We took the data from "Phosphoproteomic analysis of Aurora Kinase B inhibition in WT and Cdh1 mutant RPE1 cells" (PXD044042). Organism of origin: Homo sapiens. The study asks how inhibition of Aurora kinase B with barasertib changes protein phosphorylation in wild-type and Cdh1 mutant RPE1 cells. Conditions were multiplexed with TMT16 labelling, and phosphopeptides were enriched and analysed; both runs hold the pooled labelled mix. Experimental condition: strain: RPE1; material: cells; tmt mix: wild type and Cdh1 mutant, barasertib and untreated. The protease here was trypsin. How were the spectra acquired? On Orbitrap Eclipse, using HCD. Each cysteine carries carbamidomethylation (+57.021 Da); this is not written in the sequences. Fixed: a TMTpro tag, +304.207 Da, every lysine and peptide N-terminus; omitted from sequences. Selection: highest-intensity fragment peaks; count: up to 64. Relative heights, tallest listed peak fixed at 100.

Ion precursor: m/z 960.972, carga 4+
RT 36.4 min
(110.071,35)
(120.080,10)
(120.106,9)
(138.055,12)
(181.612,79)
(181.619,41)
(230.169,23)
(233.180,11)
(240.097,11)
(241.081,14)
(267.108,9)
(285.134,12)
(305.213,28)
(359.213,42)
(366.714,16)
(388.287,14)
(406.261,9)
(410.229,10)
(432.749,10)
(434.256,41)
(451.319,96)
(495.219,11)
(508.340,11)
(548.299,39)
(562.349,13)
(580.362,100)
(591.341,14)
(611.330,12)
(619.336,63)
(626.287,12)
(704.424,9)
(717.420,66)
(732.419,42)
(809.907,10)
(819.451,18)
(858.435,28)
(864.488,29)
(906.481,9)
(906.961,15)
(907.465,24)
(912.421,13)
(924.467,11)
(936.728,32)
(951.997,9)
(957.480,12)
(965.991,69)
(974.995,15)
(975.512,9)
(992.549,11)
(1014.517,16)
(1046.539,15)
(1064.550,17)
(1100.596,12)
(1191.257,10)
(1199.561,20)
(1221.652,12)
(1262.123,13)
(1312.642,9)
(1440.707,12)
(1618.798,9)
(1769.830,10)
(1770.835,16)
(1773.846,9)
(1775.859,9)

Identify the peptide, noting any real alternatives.
ENALSSGTLQEEQRT[Phospho]PPPGQDTQQFHEK
Confidence: very strong

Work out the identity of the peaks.
immonium H at 110.071 | immonium F at 120.080 | int. HE at 267.108 | int. FH at 285.134 | tag ion at 305.213 | y3²⁺ at 359.213 | a1 at 406.261 | y4²⁺ at 432.749 | b1 at 434.256 | y1 at 451.319 | int. PPGQD at 495.219 | b2 at 548.299 | y2-H2O at 562.349 | y2 at 580.362 | a3 at 591.341 | y7²⁺ at 611.330 | b3 at 619.336 | a4 at 704.424 | y3 at 717.420 | b4 at 732.419 | y11²⁺ at 809.907 | b5 at 819.451 | y12²⁺ at 858.435 | y4 at 864.488 | b6 at 906.481 | y13²⁺ at 906.961 | y13²⁺ M+1 at 907.465 | b14²⁺ at 924.467 | b15-H3PO4²⁺ at 965.991 | y5-NH3 at 975.512 | y5 at 992.549 | b16-H3PO4²⁺ at 1014.517 | b8-H2O at 1046.539 | b8 at 1064.550 | y7 at 1221.652 | y11 at 1618.798

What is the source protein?
A-kinase anchor protein 13 (AKAP13, Q12802), residues 939 to 966.

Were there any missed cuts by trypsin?
1: after R14.

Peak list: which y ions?
y1, y2, y3, y4, y5, y7, y11, y12 and y13.

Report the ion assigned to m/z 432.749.
Peak m/z 432.749 -> y4²⁺: the last 4 residues (FHEK), charge 2+.